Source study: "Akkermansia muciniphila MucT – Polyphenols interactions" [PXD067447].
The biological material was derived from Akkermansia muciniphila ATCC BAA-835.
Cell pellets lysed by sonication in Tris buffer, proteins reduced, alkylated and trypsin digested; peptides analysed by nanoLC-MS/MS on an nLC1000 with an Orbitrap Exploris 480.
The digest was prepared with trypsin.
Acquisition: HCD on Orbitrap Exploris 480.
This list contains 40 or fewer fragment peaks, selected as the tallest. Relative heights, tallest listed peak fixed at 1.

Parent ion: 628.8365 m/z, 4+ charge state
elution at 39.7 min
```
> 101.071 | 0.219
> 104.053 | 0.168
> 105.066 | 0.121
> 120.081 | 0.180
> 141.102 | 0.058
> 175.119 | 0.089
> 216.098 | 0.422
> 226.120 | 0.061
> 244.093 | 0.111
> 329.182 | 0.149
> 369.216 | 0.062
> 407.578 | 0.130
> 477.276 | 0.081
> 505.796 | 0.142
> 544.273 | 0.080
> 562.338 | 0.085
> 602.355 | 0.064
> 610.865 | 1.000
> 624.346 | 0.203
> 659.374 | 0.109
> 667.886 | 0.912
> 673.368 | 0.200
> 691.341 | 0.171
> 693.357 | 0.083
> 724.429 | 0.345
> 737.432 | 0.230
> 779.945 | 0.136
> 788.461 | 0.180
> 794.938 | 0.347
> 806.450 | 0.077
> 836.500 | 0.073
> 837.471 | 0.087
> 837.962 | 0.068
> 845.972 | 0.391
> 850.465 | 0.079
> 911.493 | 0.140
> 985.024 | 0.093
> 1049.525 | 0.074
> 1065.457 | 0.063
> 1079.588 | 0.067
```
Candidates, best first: {"SQLSQFMDQINPLAELTHKRR": 0.99}
Elemental formula: C108H178N34O33S; Theoretical neutral mass: 2511.3016 Da; Backbone bonds with an ion: 12 of 20; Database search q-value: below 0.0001; Neutral mass: 2511.317 Da
Peak labels:
101.07,immonium Q
104.05,immonium M
120.08,immonium F
175.12,y1
216.10,b2
244.09,internal DQ
329.18,b3
407.58,y10+++
505.80,y8++
544.27,b5
562.34,y9++
602.36,y10-NH3++
610.87,y10++
659.37,y11-NH3++
667.89,y11++
691.34,b6
724.43,y12++
779.95,y13-NH3++
788.46,y13++
845.97,y14++
911.49,y15++
985.02,y16++
1065.46,b9
Probable co-eluting peptide: APQPDAIINEVIFSSRK, 3+, precursor 629.01. Ions: y4 477.28, y5 624.35, b7 693.36, y6 737.43, y7 836.50, b10 1049.53, y9 1079.59